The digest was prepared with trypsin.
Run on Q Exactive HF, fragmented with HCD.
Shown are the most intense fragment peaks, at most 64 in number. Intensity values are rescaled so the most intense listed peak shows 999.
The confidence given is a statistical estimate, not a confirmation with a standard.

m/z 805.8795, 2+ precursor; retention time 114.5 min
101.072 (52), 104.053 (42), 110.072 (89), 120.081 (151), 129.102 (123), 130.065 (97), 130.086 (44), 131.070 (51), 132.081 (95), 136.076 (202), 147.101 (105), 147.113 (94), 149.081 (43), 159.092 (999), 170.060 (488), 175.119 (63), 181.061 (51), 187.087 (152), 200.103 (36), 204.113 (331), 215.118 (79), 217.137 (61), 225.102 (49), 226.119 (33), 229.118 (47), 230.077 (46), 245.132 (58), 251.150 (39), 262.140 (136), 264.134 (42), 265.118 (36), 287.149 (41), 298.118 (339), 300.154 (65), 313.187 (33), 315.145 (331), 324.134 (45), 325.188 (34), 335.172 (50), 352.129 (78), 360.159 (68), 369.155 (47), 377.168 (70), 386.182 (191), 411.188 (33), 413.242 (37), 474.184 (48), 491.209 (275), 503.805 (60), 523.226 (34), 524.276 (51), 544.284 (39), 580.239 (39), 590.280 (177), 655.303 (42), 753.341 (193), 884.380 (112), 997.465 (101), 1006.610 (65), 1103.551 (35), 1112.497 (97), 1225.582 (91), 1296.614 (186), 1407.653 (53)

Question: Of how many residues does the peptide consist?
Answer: The peptide has 13 residues.

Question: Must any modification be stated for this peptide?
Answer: Negative.

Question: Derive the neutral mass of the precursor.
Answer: Taking the proton mass 1.00728 off the m/z and then multiplying by 2 gives 1609.744 Da.

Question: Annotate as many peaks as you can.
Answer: 147.113: y1 +K, 262.140: y2 +D, 377.168: y3 +D, 491.209: y4 +N, 590.280: y5 +V, 753.341: y6 +Y, 884.380: y7 +M, 997.465: y8 +L, 1112.497: y9 +D, 1225.582: y10 +L, 1296.614: y11 +A, 315.145: b2 +WQ, 386.182: b3 +A, 129.102: y1-H2O, 130.086: y1-NH3, 474.184: y4-NH3, 1407.653: y12-NH3, 298.118: b2-NH3, 369.155: b3-NH3, 287.149: a2, 200.103: internal-QA, 217.137: internal-LM-CO, 229.118: internal-LD, 230.077: internal-ND, 245.132: internal-LM, 300.154: internal-ALD, 313.187: internal-QAL, 360.159: internal-DLM, 413.242: internal-ALDL, 101.072: immonium Q, 104.053: immonium M, 136.076: immonium Y, 159.092: immonium W

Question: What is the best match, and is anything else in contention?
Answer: WQALDLMYVNDDK (very strong, 99%)

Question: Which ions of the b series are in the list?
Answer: b2 and b3.

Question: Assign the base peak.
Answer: That peak, m/z 159.092, is immonium W: the immonium ion of tryptophan.

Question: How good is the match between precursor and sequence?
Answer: -0.1 ppm, based on a calculated m/z of 805.8796.